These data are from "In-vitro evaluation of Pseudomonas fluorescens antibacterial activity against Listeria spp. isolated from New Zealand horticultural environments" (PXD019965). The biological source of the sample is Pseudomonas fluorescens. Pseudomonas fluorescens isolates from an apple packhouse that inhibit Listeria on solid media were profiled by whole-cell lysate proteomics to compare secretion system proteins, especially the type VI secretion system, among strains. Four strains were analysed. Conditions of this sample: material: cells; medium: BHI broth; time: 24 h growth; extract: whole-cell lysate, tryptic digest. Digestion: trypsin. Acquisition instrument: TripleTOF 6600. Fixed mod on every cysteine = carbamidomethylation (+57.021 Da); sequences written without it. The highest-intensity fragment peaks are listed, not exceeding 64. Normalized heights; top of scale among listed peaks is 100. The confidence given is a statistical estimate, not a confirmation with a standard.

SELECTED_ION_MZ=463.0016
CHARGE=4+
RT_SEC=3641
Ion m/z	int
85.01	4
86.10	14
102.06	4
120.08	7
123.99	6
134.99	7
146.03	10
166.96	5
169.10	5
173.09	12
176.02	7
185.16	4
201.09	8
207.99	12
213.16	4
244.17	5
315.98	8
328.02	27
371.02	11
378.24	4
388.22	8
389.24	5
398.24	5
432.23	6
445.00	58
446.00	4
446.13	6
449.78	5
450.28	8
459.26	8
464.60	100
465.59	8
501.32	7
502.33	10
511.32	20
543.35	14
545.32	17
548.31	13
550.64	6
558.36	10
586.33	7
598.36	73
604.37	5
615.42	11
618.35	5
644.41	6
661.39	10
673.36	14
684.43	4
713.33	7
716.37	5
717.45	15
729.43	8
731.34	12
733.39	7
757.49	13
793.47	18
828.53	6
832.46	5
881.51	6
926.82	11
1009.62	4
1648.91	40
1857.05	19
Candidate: AEEGQDPIKEHLLLTR
Match probability: 40%
Runners-up: anything else [60%]
Fragment matches: 502.33 y4, 615.42 y5, 881.51 y7, 1009.62 y8, 1648.91 y14, 201.09 b2, 173.09 a2, 86.10 Imm-L/I